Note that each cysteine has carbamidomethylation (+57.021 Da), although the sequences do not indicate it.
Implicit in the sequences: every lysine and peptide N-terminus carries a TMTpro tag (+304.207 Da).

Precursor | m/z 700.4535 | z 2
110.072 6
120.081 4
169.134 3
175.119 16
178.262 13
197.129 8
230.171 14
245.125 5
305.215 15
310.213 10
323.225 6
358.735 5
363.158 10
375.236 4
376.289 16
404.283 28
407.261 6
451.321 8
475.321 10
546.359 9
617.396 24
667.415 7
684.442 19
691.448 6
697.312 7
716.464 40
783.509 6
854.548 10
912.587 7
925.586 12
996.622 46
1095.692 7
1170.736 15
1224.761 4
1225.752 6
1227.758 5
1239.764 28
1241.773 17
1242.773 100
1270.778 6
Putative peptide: VAAAVPVIISR (high)
Modified residues: only the fixed ones; Precursor mass error: +2.9 ppm; From protein: Dr1-associated corepressor (Drap1, Q9D6N5); Residues: 30-40; Organism: Mus musculus
Labelled peaks: 175.119 (y1), 375.236 (y3), 684.442 (y6), 783.509 (y7), 854.548 (y8), 925.586 (y9), 996.622 (y10), 404.283 (b1), 475.321 (b2), 546.359 (b3), 617.396 (b4), 716.464 (b5), 912.587 (b7), 245.125 (y2-NH3), 667.415 (y6-NH3), 376.289 (a1), 691.448 (precursor-H2O++), 169.134 (int(VP-CO)), 197.129 (int(VP)), 310.213 (int(PVI)), 305.215 (whole tag)

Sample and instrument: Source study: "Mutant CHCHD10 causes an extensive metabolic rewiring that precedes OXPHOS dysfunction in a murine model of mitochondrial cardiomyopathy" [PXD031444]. Species sampled: Mus musculus. Proteins were proteolysed with trypsin. The fragmentation method was HCD, and the measurements were made on Orbitrap Fusion Lumos.